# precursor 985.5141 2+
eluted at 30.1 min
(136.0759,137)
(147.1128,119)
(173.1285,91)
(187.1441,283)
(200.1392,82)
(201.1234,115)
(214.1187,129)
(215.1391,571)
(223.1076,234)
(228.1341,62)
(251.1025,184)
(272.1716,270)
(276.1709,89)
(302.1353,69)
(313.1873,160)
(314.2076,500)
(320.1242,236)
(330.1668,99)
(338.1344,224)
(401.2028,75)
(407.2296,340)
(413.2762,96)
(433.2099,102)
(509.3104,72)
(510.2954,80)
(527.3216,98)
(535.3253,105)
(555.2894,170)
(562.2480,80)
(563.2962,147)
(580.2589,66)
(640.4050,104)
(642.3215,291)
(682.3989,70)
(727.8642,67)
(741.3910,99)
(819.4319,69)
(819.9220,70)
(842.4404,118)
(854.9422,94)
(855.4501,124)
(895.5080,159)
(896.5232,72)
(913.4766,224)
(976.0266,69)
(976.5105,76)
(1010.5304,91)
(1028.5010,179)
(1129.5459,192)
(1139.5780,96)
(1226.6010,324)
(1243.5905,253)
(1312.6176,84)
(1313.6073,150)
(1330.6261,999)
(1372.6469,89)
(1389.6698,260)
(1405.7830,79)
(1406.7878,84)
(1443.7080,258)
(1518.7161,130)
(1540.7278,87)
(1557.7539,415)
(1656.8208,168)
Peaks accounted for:
| m/z | ion |
|---|---|
| 272.1716 | y2 |
| 555.2894 | y5 |
| 642.3215 | y6 |
| 741.3910 | y7 |
| 842.4404 | y8 |
| 913.4766 | y9 |
| 1028.5010 | y10 |
| 1129.5459 | y11 |
| 1243.5905 | y12 |
| 1330.6261 | y13 |
| 1443.7080 | y14 |
| 1557.7539 | y15 |
| 1656.8208 | y16 |
| 215.1391 | b2 |
| 314.2076 | b3 |
| 413.2762 | b4 |
| 527.3216 | b5 |
| 640.4050 | b6 |
| 1312.6176 | y13-H2O |
| 1313.6073 | y13-NH3 |
| 1540.7278 | y15-NH3 |
| 509.3104 | b5-H2O |
| 510.2954 | b5-NH3 |
| 187.1441 | a2 |
| 976.5105 | parent-H2O++ |
| 173.1285 | IS-CO internal |
| 200.1392 | NI-CO internal |
| 201.1234 | IS internal |
| 214.1187 | VN internal |
| 228.1341 | NI internal |
| 313.1873 | VVN internal |
Proposed sequence: TIVVNISNTDATVSGPEPR
Estimated confidence: 0.99
Alternative assignments: none
Molecular formula: C83H140N24O31
Calculated monoisotopic mass: 1969.0116 Da
Bond coverage: 14 of 18
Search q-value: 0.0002
From protein: Uncharacterized protein (PMEA_00015583, A0AAU9X1S8)
Residues: 32-50
Neutral mass: 1969.014 Da
Order not shown by the fragments: T1-I2, G15-E17, P18-R19
Probable co-eluting peptide: SYSLEYSEDGGVFKPYK, charge 2, m/z 984.96; its peaks: y1 147.1128, b2 251.1025, b3 338.1344, y3 407.2296, y4 535.3253, b5 580.2589, y8 895.5080, y9 1010.5304, y10 1139.5780, y11 1226.6010, y12 1389.6698, y13 1518.7161

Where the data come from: This one is from Pocillopora acuta. Conditions of this sample: material: whole larvae (pool of 10); time: planula larva. Enzyme used for proteolysis: trypsin. Spectra were acquired by HCD fragmentation; the instrument was Q Exactive HF.